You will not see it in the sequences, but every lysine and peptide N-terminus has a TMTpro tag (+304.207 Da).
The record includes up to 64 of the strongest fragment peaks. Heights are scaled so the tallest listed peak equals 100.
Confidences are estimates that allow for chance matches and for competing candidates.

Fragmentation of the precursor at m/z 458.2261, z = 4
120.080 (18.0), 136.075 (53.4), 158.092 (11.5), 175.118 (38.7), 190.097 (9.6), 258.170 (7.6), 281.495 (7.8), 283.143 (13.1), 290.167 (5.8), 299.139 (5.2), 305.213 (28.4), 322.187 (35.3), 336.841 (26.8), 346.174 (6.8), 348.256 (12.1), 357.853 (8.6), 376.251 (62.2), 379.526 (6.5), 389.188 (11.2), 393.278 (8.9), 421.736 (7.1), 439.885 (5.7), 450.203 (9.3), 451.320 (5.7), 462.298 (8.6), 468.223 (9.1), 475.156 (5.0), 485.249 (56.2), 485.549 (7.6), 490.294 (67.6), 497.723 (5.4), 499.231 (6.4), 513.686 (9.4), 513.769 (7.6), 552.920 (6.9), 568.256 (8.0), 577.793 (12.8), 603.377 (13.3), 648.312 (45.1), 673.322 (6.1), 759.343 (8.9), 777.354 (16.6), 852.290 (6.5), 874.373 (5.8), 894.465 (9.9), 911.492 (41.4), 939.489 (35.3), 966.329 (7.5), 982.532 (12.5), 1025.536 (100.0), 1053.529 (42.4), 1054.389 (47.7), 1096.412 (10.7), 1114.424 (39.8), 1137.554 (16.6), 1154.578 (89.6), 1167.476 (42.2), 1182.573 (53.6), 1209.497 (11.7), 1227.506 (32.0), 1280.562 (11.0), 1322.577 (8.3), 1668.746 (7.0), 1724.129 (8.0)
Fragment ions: none
Best hit: unassigned
Measured neutral mass: 1828.875 Da

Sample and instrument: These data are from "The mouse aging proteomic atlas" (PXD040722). Sample organism: Mus musculus. enzyme=trypsin. Recorded on Orbitrap Fusion Lumos.